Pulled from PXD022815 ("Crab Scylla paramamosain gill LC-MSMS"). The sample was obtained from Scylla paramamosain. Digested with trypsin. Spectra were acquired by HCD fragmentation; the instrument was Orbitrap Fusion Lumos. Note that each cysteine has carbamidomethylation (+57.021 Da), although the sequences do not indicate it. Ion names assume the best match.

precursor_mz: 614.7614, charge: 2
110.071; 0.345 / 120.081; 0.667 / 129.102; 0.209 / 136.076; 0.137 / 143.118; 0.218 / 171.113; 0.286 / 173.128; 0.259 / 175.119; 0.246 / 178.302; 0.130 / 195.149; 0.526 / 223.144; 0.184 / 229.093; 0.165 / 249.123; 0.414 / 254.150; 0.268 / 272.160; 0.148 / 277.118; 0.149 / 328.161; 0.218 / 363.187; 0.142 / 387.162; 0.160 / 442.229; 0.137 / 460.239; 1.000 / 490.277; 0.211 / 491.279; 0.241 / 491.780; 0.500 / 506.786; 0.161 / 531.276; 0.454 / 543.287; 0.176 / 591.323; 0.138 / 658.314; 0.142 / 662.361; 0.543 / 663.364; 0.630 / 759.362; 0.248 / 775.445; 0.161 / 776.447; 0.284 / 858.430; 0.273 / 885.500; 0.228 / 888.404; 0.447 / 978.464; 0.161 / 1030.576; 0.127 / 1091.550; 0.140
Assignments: no assignments
Sequence: no peptide assigned
Measured neutral mass: 1227.508 Da